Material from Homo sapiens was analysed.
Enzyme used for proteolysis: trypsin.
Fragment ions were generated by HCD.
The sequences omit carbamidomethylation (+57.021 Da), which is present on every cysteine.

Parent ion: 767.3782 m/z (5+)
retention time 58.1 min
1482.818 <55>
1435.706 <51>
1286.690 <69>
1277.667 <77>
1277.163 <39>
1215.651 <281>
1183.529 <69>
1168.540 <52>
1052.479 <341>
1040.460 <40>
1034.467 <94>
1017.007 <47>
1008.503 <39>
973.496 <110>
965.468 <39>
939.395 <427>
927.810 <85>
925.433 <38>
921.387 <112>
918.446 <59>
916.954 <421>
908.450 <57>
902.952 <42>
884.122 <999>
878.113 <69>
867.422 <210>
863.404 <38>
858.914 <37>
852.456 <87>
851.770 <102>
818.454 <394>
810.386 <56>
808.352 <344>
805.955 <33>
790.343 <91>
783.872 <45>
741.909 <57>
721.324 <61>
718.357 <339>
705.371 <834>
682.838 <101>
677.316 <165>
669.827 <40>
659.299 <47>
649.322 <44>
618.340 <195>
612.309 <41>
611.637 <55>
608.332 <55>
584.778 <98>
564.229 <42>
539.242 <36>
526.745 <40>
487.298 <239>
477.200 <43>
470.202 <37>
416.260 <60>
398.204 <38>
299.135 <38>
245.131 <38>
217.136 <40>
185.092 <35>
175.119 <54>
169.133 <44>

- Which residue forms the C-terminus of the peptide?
  Arginine, i.e. R.

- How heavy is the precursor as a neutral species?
  3831.855 Da, which is the difference m/z − 1.00728 multiplied by 5.

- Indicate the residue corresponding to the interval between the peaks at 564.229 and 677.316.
  The observed gap, 113.087, agrees with the residue mass of leucine or isoleucine (L/I), 113.084.

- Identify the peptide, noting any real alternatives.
  SPSEYLMMLMPPSQEEEKDKPVAPSNVLSMAQLR
Match probability: 98%
Other possibilities: nothing close

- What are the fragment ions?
  884.12 = y24^3, 705.37 = y6, 939.40 = b8, 818.45 = y7, 808.35 = b7, 1052.48 = b9, 1215.65 = y11, 487.30 = y4, 618.34 = y5, 677.32 = b6, 921.39 = b8-18, 851.77 = y23^3, 1034.47 = b9-18, 790.34 = b7-18, 927.81 = y25^3, 1277.67 = y23^2+i, 1286.69 = y12, 1183.53 = b10, 721.32 = int PSEYLM, 416.26 = y3, 741.91 = y14^2, 1482.82 = y14, 608.33 = y11^2, 175.12 = y1, 659.30 = b6-18, 649.32 = a6, 477.20 = int PSEY, 564.23 = b5, 217.14 = int LM-28, 1277.16 = y23^2, 245.13 = int LM, 398.20 = int PSNV, 299.14 = int PSN, 185.09 = b2, 805.96 = y15^2

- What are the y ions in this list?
  y1, y3, y4, y5, y6, y7, y11, y12, y14, y15, y23, y24 and y25.

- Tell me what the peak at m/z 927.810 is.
  The m/z 927.810 peak is y25^3, meaning the last 25 residues (MPPSQEEEKDKPVAPSNVLSMAQLR), charge 3+.

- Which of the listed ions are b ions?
  b2, b5, b6, b7, b8, b9 and b10.